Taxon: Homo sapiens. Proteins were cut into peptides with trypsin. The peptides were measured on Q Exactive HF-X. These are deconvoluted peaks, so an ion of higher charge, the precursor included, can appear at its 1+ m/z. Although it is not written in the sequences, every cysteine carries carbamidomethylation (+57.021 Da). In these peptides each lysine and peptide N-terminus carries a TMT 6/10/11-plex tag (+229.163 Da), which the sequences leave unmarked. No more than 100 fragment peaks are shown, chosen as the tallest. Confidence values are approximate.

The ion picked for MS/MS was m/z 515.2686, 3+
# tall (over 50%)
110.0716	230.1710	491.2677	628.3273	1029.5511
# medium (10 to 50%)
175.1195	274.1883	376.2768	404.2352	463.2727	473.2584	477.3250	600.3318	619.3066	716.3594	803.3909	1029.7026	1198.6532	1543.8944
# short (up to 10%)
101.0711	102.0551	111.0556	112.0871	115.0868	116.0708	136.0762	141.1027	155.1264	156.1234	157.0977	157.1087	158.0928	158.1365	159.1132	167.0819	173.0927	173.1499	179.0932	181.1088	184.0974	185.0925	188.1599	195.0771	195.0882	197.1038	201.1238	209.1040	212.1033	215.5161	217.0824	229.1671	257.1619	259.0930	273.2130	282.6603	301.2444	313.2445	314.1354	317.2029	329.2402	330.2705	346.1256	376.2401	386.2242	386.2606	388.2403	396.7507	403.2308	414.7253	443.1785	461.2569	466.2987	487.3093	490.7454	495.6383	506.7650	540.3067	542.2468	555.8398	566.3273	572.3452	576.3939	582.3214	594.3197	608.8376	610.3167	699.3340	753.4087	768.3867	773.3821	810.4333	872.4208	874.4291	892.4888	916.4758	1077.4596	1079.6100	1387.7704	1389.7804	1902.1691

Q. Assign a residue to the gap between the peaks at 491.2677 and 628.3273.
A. The spacing of 137.0596 matches histidine (H), whose residue mass is 137.0589.

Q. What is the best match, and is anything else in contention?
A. SSSHLSPSEEVR - almost certain, 99%

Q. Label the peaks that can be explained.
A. 110.0716 H immonium, 230.1710 tag ion, 491.2677 b(3)+, 628.3273 b(4)+, 600.3318 a(4)+, 175.1195 y(1)+, 716.3594 y(6)+, 803.3909 y(7)+, 274.1883 y(2)+, 473.2584 b(3)-H2O+, 619.3066 y(5)+, 463.2727 a(3)+, 404.2352 b(2)+, 158.0928 y(1)-NH3+, 610.3167 b(4)-H2O+, 916.4758 y(8)+, 506.7650 b(8)++, 112.0871 R-NH3 immonium, 443.1785 int PSEE, 414.7253 b(6)++, 185.0925 int SP, 403.2308 y(3)+, 810.4333 b(6)-H2O+, 102.0551 E immonium, 201.1238 int LS, 167.0819 int SP-H2O, 346.1256 int SEE, 314.1354 int PSE, 157.0977 int SP-CO, 257.1619 y(2)-NH3+, 317.2029 b(1)+, 376.2401 a(2)+, 259.0930 int EE, 699.3340 y(6)-NH3+, 386.2242 b(2)-H2O+, 157.1087 y(1)-H2O+, 542.2468 int PSEEV, 217.0824 int SE

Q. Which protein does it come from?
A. Protein TASOR 2 (TASOR2, Q5VWN6), residues 1167 to 1178.

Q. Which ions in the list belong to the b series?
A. b1, b2, b3, b4, b6 and b8.

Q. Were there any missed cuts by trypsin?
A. It has none.

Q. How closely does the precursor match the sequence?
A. The deviation from the calculated m/z of 515.2686 is -0.1 ppm.